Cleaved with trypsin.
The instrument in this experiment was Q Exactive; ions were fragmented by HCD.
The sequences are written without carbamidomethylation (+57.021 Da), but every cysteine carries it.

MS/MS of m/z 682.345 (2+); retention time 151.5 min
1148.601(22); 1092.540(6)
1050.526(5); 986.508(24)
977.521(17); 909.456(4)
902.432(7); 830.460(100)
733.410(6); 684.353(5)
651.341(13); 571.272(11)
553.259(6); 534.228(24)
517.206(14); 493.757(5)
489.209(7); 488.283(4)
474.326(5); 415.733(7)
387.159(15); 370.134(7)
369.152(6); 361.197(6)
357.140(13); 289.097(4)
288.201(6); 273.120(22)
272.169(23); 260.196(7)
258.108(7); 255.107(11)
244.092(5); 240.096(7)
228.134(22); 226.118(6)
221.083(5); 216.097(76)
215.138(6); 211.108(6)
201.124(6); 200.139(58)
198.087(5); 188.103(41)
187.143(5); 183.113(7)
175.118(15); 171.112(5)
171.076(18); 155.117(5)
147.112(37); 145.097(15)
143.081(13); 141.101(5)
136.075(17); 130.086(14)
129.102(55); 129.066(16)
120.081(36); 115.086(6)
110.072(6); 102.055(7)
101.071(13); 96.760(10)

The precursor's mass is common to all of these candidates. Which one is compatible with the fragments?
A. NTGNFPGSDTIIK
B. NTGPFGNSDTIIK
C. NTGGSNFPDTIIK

The answer is A. Matched ions (b and y): 12 for A, 6 for B and 6 for C.

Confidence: 0.99
Peaks accounted for: 830.46 [y8] | 216.10 [b2] | 129.10 [y1-H2O] | 188.10 [a2] | 147.11 [y1] | 120.08 [immonium F] | 534.23 [b5] | 273.12 [b3] | 1148.60 [y11] | 977.52 [y9] | 387.16 [b4] | 517.21 [b5-NH3] | 130.09 [y1-NH3] | 357.14 [int PGSD] | 255.11 [b3-H2O] | 571.27 [int PGSDTI] | 415.73 [y8^2+] | 260.20 [y2] | 370.13 [b4-NH3] | 215.14 [int TI] | 369.15 [b4-H2O] | 733.41 [y7] | 474.33 [y4] | 187.14 [int TI-CO] | 198.09 [b2-H2O]